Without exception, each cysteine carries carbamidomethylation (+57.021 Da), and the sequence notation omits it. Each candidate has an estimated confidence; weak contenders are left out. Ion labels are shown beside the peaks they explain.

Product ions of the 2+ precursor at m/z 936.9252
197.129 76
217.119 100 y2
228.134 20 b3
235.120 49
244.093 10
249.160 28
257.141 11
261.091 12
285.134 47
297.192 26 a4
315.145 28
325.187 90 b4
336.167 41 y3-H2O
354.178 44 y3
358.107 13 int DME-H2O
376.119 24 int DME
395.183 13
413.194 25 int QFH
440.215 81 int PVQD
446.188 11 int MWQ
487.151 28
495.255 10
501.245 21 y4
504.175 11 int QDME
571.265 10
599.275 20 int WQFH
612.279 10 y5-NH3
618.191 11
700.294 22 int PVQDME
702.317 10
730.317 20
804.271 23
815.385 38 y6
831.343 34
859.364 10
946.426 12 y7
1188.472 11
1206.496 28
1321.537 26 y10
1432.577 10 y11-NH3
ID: AGVPVQDMEMWQFHPT
How sure: confident
Modified residues: none; Theoretical neutral mass: 1871.8335 Da; Precursor error: +1.3 ppm; Matched intensity: 58%; Backbone bonds with an ion: 8 of 15; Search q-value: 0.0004

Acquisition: Experimental condition: organism: Escherichia coli prey with Bdellovibrio bacteriovorus predator; strain: B. bacteriovorus HD100 Δbd0875 on E. coli S17-1; material: empty bdelloplasts enriched by Percoll gradient; genotype: predator deletion of bd0875 (MIDAS adhesin). Proteins were subjected to digestion with trypsin. The peptide ions were fragmented by HCD; the mass spectrometer was Q Exactive.